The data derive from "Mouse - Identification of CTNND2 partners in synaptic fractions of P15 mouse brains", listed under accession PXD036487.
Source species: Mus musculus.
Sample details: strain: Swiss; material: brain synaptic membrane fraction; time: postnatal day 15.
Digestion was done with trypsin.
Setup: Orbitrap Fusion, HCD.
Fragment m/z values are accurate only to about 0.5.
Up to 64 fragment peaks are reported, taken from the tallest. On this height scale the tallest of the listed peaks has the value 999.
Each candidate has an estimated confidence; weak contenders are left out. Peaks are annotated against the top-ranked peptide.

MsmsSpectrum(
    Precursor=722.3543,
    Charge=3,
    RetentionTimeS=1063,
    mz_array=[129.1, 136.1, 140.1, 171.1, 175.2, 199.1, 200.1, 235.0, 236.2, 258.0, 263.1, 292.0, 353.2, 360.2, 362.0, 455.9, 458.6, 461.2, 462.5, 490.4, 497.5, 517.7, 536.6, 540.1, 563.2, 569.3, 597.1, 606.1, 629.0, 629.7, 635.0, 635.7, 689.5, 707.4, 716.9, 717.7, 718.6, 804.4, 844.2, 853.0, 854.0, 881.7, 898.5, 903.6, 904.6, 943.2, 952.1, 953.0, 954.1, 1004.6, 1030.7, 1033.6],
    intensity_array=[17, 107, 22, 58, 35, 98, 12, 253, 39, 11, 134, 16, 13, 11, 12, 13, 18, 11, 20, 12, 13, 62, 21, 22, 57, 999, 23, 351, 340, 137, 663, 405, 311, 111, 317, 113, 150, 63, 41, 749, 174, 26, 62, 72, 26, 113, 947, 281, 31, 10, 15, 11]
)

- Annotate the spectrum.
  569.3 y16+++
952.1 y18++
853.0 y16++
635.7 y11++
689.5 y19+++
235.0 a2+
263.1 b2+
943.2 y18-H2O++
707.4 y13++
136.1 imm. Y
903.6 y17++
804.4 y15++
517.7 y14+++
898.5 y8-NH3+
175.2 y1+
536.6 y15+++

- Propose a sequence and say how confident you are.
  VYPTPGHGSPQESSSHVSRR
Posterior probability: 0.99

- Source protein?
  Protein FAM110B (Fam110b, Q8C739), residues 164 to 183.